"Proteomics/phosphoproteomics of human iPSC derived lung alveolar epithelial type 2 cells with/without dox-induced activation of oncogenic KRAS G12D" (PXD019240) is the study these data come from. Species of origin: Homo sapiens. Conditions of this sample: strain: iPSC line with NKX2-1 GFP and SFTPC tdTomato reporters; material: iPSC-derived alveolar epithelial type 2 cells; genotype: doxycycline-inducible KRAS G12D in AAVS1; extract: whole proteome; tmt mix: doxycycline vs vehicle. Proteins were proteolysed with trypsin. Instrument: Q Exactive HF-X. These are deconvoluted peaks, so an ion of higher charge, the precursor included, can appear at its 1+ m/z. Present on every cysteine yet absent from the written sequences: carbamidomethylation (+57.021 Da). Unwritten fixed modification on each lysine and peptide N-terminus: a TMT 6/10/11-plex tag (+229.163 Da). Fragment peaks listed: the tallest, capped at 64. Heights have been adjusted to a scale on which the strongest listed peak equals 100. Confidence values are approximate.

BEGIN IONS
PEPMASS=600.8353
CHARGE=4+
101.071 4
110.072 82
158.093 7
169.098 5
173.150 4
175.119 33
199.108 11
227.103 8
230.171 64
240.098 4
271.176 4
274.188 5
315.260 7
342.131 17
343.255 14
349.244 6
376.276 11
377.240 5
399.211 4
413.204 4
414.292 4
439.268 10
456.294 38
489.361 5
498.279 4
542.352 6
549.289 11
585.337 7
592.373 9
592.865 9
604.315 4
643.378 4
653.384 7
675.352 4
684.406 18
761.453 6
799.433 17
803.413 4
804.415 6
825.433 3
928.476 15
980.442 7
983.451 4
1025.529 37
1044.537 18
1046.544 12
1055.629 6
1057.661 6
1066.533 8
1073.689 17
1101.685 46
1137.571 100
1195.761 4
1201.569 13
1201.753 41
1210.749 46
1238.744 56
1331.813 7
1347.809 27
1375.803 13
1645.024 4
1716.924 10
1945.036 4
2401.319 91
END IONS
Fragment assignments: imm(H) at 110.072; y1-NH3 at 158.093; y1 at 175.119; whole tag at 230.171; y2-NH3 at 271.176; a1 at 315.260; internal-PED at 342.131; b1 at 343.255; y4-NH3 at 439.268; y4 at 456.294; y5 at 585.337; b3 at 643.378; y6 at 684.406; y7 at 799.433; y8 at 928.476; y9 at 1025.529; a5 at 1073.689; b5 at 1101.685; a6 at 1210.749; b6 at 1238.744; a7 at 1347.809; b7 at 1375.803; b10 at 1716.924; b12 at 1945.036
Best hit: LWNTKHHPEDVEPALR
How sure: 0.99
Mods: only the fixed ones; Elemental formula: C103[13C]8H172N28[15N]2O29; Calculated monoisotopic mass: 2399.3116 Da; Precursor mass error: +0.2 ppm; Backbone bonds with an ion: 11 of 15; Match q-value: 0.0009; Protein: Aldo-keto reductase family 1 member A1 (AKR1A1, P14550)